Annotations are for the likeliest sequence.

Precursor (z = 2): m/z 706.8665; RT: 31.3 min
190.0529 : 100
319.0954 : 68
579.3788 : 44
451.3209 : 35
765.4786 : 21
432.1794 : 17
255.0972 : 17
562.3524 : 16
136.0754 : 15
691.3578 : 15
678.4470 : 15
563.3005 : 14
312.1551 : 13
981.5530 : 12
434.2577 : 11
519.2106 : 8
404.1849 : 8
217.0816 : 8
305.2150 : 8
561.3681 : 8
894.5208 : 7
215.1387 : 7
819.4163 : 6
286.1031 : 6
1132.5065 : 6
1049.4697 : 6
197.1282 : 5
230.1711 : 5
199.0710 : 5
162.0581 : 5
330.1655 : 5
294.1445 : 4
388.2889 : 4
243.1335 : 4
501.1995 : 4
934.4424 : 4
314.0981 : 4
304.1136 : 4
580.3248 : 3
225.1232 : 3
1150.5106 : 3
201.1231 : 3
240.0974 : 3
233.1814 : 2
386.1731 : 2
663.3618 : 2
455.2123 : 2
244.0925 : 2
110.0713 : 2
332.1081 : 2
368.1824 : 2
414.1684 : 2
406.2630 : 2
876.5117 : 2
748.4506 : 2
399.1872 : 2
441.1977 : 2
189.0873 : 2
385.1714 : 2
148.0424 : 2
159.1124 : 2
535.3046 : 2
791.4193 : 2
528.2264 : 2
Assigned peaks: y1 451.3209, y2 579.3788, y3 678.4470, y4 765.4786, y5 894.5208, y6 981.5530, b1 190.0529, b2 319.0954, b3 432.1794, b4 519.2106, y2-H2O 561.3681, y2-NH3 562.3524, y4-NH3 748.4506, y5-H2O 876.5117, b2-CH4SO 255.0972, b3-CH4SO 368.1824, b3-H2O 414.1684, b4-CH4SO 455.2123, b4-H2O 501.1995, a1 162.0581, a3 404.1849, int SE-CO 189.0873, int SE-H2O 199.0710, int LS 201.1231, int EL-CO 215.1387, int SE 217.0816, int EL-H2O 225.1232, int EL 243.1335, int SES-H2O 286.1031, int SES 304.1136, int ELS-H2O 312.1551, int ELS 330.1655, cleaved tag 305.2150
Peptide call: [+42.0106]-M[+15.9949]ELSESVQK[+304.2071]
Chance of being right: 99%
Modifications: acetylation on the N-terminus, oxidation on M1 and a TMTpro tag on K9; Molecular formula: C53[13C]7H102N12[15N]2O22S; Calculated mass: 1411.7189 Da; Bond coverage: 8 of 8; From protein: COMM domain-containing protein 3 (COMMD3, Q9UBI1); Observed mass: 1411.718 Da

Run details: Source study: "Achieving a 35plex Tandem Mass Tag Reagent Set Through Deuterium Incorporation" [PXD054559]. organism=Homo sapiens. Sample conditions: material: cells. Protease: trypsin. How were the ions fragmented? By HCD.